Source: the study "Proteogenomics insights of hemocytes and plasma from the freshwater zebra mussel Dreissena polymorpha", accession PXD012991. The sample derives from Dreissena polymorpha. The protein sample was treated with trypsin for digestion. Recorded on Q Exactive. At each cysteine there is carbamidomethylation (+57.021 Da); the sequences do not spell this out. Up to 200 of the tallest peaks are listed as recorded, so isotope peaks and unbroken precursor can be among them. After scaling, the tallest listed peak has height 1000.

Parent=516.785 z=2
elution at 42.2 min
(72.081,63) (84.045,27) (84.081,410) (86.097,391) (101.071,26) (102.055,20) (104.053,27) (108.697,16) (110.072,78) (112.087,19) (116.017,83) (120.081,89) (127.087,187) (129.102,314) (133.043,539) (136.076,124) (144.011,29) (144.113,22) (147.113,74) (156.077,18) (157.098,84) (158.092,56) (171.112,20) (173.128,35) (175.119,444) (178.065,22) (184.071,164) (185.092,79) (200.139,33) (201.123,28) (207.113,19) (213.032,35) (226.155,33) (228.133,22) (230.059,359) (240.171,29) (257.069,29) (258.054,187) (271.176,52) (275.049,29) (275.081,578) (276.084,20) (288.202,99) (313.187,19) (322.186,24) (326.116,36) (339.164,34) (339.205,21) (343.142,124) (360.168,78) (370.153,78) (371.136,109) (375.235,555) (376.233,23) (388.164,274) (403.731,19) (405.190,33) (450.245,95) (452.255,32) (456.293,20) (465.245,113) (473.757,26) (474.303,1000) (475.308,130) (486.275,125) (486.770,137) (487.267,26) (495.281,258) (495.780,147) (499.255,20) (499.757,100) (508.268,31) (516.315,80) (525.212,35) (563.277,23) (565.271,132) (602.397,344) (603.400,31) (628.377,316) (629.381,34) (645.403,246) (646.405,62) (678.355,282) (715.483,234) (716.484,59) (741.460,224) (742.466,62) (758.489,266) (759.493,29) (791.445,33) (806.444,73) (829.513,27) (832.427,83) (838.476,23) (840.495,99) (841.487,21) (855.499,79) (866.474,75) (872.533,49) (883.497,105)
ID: CNLK(carb)VSIR
Match confidence: highly likely
Mods: carbamylation on K4
Explained intensity: 53%
Protein: Uncharacterized protein (DPMN_037637, A0A9D4RQ01)
Neutral mass: 1031.555 Da
Marked peaks: y1 175.12 | y2 288.20 | y3 375.24 | y4 474.30 | y5 645.40 | y6 758.49 | y7 872.53 | b2 275.08 | b3 388.16 | y1-NH3 158.09 | y2-NH3 271.18 | y4-H2O 456.29 | y5-NH3 628.38 | y6-NH3 741.46 | y7-NH3 855.50 | b2-H2O 257.07 | b2-NH3 258.05 | b3-H2O 370.15 | b3-NH3 371.14 | a1 133.04 | a3 360.17 | precursor-NH3++ 508.27 | internal-SI-CO 173.13 | internal-NL-CO 200.14 | internal-SI 201.12 | internal-NL 228.13 | imm. V 72.08 | imm. L/I 86.10 | imm. R-NH3 112.09 | b2 isotope 276.08 | y4 isotope 475.31 | y5-NH3 isotope 629.38 | y5 isotope 646.41 | y6-NH3 isotope 742.47 | y6 isotope 759.49